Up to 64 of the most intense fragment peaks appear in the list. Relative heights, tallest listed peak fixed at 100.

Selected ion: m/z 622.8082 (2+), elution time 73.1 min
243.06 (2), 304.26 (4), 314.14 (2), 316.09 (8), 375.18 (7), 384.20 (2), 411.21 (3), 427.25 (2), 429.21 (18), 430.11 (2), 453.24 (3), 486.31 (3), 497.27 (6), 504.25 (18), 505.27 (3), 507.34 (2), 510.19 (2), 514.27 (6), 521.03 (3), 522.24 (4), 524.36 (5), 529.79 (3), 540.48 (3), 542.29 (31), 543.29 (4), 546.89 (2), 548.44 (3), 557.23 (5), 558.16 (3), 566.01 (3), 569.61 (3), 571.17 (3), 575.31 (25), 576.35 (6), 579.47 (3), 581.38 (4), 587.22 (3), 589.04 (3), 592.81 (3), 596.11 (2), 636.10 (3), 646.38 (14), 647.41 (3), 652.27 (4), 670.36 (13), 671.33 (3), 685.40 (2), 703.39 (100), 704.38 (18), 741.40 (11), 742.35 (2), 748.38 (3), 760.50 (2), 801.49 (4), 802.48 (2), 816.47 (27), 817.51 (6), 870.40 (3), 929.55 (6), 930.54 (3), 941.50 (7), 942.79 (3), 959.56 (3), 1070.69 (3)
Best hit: DAELLGAAEAER - secure
Modifications: none
Elemental formula: C51H85N15O21
Calculated monoisotopic mass: 1243.6044 Da
Precursor error: -2.1 ppm
Intensity explained: 80%
Backbone bonds with an ion: 8 of 11
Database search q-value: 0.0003
Measured neutral mass: 1243.602 Da
Ions assigned:
243.06 2 none
304.26 4 y2
314.14 2 none
316.09 8 b3
375.18 7 y3
384.20 2 none
411.21 3 b4-H2O
427.25 2 none
429.21 18 b4
430.11 2 b4 iso1
453.24 3 none
486.31 3 y4-H2O
497.27 6 none
504.25 18 y4
505.27 3 y4 iso1
507.34 2 none
510.19 2 none
514.27 6 a5
521.03 3 none
522.24 4 none
524.36 5 b5-H2O
529.79 3 none
540.48 3 none
542.29 31 b5
543.29 4 b5 iso1
546.89 2 none
548.44 3 none
557.23 5 none
558.16 3 none
566.01 3 none
569.61 3 none
571.17 3 none
575.31 25 y5
576.35 6 y5 iso1
579.47 3 none
581.38 4 b6-H2O
587.22 3 none
589.04 3 none
592.81 3 none
596.11 2 none
636.10 3 none
646.38 14 y6
647.41 3 y6 iso1
652.27 4 b7-H2O
670.36 13 b7
671.33 3 b7 iso1
685.40 2 y7-H2O
703.39 100 y7
704.38 18 y7 iso1
741.40 11 b8
742.35 2 b8 iso1
748.38 3 none
760.50 2 none
801.49 4 none
802.48 2 none
816.47 27 y8
817.51 6 y8 iso1
870.40 3 b9
929.55 6 y9
930.54 3 y9 iso1
941.50 7 b10
942.79 3 none
959.56 3 none
1070.69 3 none

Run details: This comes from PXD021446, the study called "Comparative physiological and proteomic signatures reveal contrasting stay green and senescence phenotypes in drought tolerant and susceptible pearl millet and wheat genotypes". Species listed for the study: Triticum aestivum and [Pennisetum] glaucum subsp. monodii. Experimental condition: extract: total protein, SDS-PAGE pre-fractionated, in-gel tryptic digest. Peptides were generated by digestion with trypsin. Instrument and fragmentation method: LTQ Orbitrap Elite, CID. Fragment tolerance: 0.5 m/z.